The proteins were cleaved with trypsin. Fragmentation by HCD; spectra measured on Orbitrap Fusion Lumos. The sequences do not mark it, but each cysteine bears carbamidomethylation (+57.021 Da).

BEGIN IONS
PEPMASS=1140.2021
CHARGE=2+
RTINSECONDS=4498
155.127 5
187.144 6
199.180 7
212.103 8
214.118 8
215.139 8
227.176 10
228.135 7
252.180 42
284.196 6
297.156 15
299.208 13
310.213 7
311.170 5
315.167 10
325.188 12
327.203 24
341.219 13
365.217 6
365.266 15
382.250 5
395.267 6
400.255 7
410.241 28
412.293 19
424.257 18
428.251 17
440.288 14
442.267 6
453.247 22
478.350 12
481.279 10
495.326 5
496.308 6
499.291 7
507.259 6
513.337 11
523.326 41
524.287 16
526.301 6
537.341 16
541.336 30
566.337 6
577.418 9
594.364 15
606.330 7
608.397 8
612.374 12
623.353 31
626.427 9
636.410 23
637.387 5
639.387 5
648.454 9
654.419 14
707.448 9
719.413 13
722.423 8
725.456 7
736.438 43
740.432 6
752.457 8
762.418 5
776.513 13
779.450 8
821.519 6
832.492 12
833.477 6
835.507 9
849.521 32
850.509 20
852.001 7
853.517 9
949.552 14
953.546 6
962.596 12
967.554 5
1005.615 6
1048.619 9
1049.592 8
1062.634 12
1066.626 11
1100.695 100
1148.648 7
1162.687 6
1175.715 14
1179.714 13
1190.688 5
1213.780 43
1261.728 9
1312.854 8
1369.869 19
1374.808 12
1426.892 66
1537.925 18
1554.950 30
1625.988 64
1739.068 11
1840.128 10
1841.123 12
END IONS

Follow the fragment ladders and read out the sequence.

A precursor at m/z 1140.2021 with charge 2+ means a neutral mass of 2278.390 Da.

In the y series, reading runs from the C-terminus and begins at water plus a proton (19.018):
y1 155.127: +136.109 = K(+8.01)
y2 252.180: +97.053 = P
y3 365.266: +113.086 = L/I
y4 478.350: +113.084 = L/I
y5 577.418: +99.068 = V
y6 648.454: +71.036 = A
y7 776.513: +128.059 = Q
y? 1100.695: +324.182 = a gap that this step does not resolve
y? 1213.780: +113.085 = L/I
y? 1312.854: +99.074 = V
y? 1369.869: +57.015 = G
y? 1426.892: +57.023 = G
y? 1554.950: +128.058 = Q
y? 1625.988: +71.038 = A
y? 1739.068: +113.080 = L/I
y? 1840.128: +101.060 = T
MH+ - last y ion: 439.27 = a gap that this step does not resolve

b ions read from the N-terminal end; the starting point is a proton (1.007):
b2 227.176: +226.169 = possibly L/I + L/I
b3 284.196: +57.020 = G
b4 341.219: +57.023 = G
b5 440.288: +99.069 = V
b6 541.336: +101.048 = T
b7 654.419: +113.083 = L/I
b8 725.456: +71.037 = A
b9 853.517: +128.061 = Q
b? 967.554: +114.037 = possibly N, or G + G
b? 1066.626: +99.072 = V
b? 1179.714: +113.088 = L/I

Partial sequence: (226.169 Da)GGVTLAQGGVL(324.182 Da)QAVLLPK[Label:13C(6)15N(2)]. Any L could be I.

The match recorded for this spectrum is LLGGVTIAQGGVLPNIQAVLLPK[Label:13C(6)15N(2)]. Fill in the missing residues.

LL weighs 226.168, for the gap of 226.169.
PNI weighs 324.180, for the gap of 324.182.
Calculated mass 2278.387 Da; observed 2278.390 Da.

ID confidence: confident
Peak identities:
y10: 1100.695
y14: 1426.892
y16: 1625.988
y11: 1213.780
y2: 252.180
b6-H2O: 523.326
int PNIQAV: 623.353
b6: 541.336
y15: 1554.950
int LGGV: 327.203
b7-H2O: 636.410
int PNIQ: 453.247
a5: 412.293
y13: 1369.869
int VLPN: 424.257
y15-NH3: 1537.925
int PNIQA: 524.287
y3: 365.266
b7: 654.419
b5: 440.288
b11-H2O: 949.552
b4: 341.219
b13: 1179.714
y7: 776.513
y18 M+1: 1841.123
int LPN: 325.188
y4: 478.350
a6: 513.337
y17: 1739.068
b12: 1066.626
b2: 227.176
int GGVT: 315.167
y18: 1840.128
y6: 648.454
b8-H2O: 707.448
y5: 577.418
b9-H2O: 835.507
a7: 626.427
b12-H2O: 1048.619
b9: 853.517
int TI: 215.139
int PN: 212.103
b12-NH3: 1049.592
y12: 1312.854
int GGV: 214.118
a2: 199.180
int NI: 228.135
b8: 725.456
int VLP: 310.213
b13-NH3: 1162.687
int TI-CO: 187.144
b3: 284.196
y1: 155.127
b11: 967.554